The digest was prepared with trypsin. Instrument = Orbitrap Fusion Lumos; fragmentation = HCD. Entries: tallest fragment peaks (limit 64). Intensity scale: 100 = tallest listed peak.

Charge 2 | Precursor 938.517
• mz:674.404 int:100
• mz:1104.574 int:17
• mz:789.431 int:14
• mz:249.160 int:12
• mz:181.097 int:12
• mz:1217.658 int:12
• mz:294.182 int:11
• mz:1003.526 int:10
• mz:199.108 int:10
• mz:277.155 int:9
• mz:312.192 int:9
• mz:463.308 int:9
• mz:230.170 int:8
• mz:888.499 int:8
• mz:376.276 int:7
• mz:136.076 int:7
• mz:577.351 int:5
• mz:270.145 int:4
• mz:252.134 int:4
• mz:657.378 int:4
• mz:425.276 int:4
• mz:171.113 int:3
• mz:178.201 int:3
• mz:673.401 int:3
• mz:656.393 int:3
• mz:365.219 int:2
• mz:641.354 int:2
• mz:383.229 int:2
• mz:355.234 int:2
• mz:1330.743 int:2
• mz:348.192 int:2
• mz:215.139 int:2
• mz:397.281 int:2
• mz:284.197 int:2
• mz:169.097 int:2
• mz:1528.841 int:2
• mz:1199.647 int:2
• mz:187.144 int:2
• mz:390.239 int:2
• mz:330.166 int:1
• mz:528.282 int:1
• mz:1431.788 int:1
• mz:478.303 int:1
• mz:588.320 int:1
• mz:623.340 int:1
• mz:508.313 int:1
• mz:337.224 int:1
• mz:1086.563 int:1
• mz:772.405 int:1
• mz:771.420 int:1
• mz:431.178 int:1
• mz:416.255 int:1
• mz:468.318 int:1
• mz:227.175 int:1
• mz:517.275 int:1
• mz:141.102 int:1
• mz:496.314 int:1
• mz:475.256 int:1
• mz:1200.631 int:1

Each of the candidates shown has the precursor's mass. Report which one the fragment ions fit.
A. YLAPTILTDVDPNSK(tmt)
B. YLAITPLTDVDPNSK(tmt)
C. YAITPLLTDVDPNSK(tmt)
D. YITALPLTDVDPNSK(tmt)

A, namely YLAPTILTDVDPNSK(tmt).

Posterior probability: 99%
Fragment annotation: 136.076 (imm. Y); 141.102 (AP-CO internal); 169.097 (AP internal); 171.113 (PT-CO internal); 181.097 (PT-H2O internal); 187.144 (TI-CO internal); 199.108 (PT internal); 215.139 (TI internal); 227.175 (IL internal); 230.170 (intact tag); 249.160 (a2); 252.134 (APT-H2O internal); 270.145 (APT internal); 277.155 (b2); 294.182 (PTI-H2O internal); 312.192 (PTI internal); 330.166 (LTD internal); 348.192 (b3); 376.276 (y1); 383.229 (LAPT internal); 425.276 (PTIL internal); 431.178 (TDVD internal); 463.308 (y2); 528.282 (b5-H2O); 577.351 (y3); 641.354 (PTILTD internal); 656.393 (y4-H2O); 657.378 (y4-NH3); 674.404 (y4); 771.420 (y5-H2O); 772.405 (y5-NH3); 789.431 (y5); 888.499 (y6); 1003.526 (y7); 1086.563 (y8-H2O); 1104.574 (y8); 1199.647 (y9-H2O); 1200.631 (y9-NH3); 1217.658 (y9); 1330.743 (y10); 1431.788 (y11); 1528.841 (y12)